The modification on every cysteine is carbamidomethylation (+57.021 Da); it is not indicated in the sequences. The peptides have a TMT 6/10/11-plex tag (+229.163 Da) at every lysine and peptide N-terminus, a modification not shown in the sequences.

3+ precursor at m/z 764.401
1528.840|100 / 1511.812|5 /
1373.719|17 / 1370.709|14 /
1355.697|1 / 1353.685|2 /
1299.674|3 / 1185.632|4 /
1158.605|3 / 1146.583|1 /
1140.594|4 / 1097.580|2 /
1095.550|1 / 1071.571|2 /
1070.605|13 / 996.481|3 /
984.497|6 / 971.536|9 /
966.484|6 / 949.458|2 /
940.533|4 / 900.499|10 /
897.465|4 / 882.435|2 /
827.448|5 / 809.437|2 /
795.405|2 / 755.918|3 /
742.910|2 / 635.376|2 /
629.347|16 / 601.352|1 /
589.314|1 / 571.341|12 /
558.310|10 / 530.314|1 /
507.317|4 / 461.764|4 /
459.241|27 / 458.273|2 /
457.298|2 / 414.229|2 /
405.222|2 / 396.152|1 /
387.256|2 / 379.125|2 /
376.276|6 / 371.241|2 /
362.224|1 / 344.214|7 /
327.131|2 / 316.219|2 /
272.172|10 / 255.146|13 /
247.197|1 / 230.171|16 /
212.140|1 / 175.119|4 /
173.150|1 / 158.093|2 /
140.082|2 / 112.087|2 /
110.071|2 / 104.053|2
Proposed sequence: NLNPNDSIVVNSCQMK (confidence 0.99)
Modified residues: only the fixed ones
Formula: C90[13C]8H165N25[15N]2O31S2
Monoisotopic mass: 2290.1815 Da
Share of listed intensity explained: 20%
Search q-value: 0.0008
Protein: General transcription factor 3C polypeptide 1 (GTF3C1, Q12789)
Position in protein: 1661-1676
Neutral mass: 2290.181 Da
Residues whose order the peaks leave open: P4-D6
Annotation: {"imm M": 104.053, "cleaved tag": 230.171, "a(1)": 316.219, "b(1)": 344.214, "y(1)": 376.276, "b(2)": 457.298, "y(2)": 507.317, "b(3)": 571.341, "y(3)": 635.376, "y(4)": 795.405, "y(5)": 882.435, "b(6)": 897.465, "b(7)-18": 966.484, "b(7)": 984.497, "y(6)": 996.481, "y(7)": 1095.550, "b(8)": 1097.580}

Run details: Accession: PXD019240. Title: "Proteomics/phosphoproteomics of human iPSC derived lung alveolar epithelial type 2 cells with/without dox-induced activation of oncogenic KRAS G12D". In terms of species, the sample is from Homo sapiens. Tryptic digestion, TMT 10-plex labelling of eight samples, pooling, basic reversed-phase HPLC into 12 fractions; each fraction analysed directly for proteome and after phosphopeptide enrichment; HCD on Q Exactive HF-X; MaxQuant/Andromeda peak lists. Conditions of this sample: strain: iPSC line with NKX2-1 GFP and SFTPC tdTomato reporters; material: iPSC-derived alveolar epithelial type 2 cells; genotype: doxycycline-inducible KRAS G12D in AAVS1; extract: whole proteome; tmt mix: doxycycline vs vehicle. Enzyme used for proteolysis: trypsin. Data were collected on Q Exactive HF-X. Fragments with a clear isotope pattern were recalculated as singly charged ions.